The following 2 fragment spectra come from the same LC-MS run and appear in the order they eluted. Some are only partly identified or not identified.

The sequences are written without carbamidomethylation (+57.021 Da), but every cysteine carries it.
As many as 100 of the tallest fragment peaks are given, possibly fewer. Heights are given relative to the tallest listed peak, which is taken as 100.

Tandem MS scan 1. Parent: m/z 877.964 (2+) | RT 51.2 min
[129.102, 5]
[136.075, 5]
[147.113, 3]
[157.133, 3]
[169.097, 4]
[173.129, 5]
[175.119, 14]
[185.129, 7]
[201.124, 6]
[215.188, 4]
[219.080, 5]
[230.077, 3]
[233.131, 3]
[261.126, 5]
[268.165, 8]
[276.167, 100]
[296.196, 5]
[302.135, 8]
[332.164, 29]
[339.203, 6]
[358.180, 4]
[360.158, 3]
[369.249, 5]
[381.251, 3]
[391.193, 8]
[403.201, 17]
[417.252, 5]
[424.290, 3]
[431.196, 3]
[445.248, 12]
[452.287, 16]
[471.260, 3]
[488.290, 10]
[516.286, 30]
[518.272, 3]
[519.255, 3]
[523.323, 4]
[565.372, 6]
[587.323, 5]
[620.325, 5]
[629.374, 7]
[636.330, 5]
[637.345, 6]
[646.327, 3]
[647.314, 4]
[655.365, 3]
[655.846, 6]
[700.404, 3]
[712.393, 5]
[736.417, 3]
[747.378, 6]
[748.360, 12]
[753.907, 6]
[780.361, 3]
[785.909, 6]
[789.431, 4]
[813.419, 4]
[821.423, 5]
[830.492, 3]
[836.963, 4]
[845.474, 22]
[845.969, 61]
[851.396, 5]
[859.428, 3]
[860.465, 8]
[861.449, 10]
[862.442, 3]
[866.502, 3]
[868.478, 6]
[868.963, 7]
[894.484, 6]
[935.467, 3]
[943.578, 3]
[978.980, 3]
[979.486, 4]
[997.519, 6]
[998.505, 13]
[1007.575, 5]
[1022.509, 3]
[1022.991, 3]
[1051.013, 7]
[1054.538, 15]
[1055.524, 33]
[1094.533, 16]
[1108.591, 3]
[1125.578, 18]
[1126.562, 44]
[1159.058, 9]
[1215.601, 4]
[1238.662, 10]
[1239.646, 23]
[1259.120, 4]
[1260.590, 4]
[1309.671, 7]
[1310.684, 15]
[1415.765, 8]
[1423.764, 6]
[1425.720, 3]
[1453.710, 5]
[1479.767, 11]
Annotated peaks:
276.167	y_2
845.969	parent-CH4SO^2
1126.562	y_10
1055.524	y_9
516.286	b_5
332.164	b_3
1239.646	y_11
403.201	int. AM(+15.99)LA
452.287	b_5-CH4SO
1310.684	y_12
175.119	y_1
998.505	y_8
748.360	y_6
445.248	b_4
1479.767	b_14
488.290	a_5
861.449	y_7
268.165	b_3-CH4SO
1415.765	b_14-CH4SO
391.193	y_3
185.129	b_2
868.963	parent-H2O^2
629.374	b_6
785.909	y_14^2
565.372	b_6-CH4SO
753.907	y_14-CH4SO^2
655.846	y_12^2
1423.764	y_13
894.484	b_9
261.126	int. M(+15.99)L
620.325	y_11^2
712.393	y_13^2
417.252	a_4
219.080	int. AM(+15.99)
1007.575	b_10
369.249	int. LAIA
821.423	y_15^2
647.314	y_5
381.251	b_4-CH4SO
471.260	int. LTQQ
519.255	y_4
830.492	b_9-CH4SO
157.133	a_2
700.404	b_7
943.578	b_10-CH4SO
233.131	int. M(+15.99)L-CO
Putative IDs:
- IAM(+15.99)LAIAGHLTQQN(+0.98)TR (secure, 99%)

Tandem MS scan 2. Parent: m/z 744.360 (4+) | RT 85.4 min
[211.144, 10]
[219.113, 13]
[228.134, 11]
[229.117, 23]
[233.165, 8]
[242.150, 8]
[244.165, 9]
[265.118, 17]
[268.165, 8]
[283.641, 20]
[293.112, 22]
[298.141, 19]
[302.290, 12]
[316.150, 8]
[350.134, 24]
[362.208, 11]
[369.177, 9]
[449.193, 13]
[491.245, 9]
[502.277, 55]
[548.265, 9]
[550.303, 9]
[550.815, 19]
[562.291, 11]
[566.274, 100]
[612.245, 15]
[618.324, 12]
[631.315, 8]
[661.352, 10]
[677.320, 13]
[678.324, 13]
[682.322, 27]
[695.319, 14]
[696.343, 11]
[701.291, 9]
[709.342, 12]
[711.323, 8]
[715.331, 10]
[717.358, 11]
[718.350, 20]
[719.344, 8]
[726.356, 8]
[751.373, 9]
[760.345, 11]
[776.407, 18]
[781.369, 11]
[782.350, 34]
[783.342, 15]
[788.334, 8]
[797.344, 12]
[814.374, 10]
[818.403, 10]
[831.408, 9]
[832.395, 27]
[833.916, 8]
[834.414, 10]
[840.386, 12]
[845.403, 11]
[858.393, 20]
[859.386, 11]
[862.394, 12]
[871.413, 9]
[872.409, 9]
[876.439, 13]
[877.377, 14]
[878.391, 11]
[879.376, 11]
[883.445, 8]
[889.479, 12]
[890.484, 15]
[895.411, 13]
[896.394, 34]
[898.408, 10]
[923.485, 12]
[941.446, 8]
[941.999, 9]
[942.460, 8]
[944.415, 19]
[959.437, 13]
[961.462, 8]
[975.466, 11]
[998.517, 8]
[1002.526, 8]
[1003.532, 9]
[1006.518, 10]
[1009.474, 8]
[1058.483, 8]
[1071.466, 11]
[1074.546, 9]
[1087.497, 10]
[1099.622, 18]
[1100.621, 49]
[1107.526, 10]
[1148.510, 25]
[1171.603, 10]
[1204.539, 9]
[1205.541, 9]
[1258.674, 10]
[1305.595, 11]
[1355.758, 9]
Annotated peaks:
566.274	y_4
502.277	y_4-CH4SO
896.394	y_7
782.350	y_6
832.395	y_7-CH4SO
1148.510	y_20-H2O^2
350.134	int. YEG
718.350	y_6-CH4SO
283.641	y_4^2
695.319	y_5
876.439	b_9
862.394	y_14^2
797.344	y_13-NH3^2
879.376	y_7-NH3
228.134	int. GGL
362.208	b_3
878.391	y_7-H2O
661.352	b_6
491.245	b_4
548.265	b_5
719.344	y_18^3
631.315	y_5-CH4SO
1009.474	y_8
Putative IDs:
- VVYEGLTGGLDFLKDDENINSQ(+0.98)PFM(+15.99)R (favoured, 80%)
- VVYEGLTGGLDFLKDDENINSQ(+0.98)P(+15.99)FMR (outside chance, 5%)
The fragments leave the site open.

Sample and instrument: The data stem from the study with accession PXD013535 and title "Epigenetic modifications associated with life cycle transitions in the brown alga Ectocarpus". The material is from Ectocarpus siliculosus. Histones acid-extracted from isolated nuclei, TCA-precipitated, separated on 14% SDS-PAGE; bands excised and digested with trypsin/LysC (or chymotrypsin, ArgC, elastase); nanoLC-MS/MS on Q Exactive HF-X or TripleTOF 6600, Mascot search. Experimental condition: strain: Ec32; material: histones from isolated nuclei; extract: acid-extracted histones, SDS-PAGE gel band, protease digest. Proteolysis: trypsin. Recorded with HCD fragmentation (instrument: Q Exactive HF-X).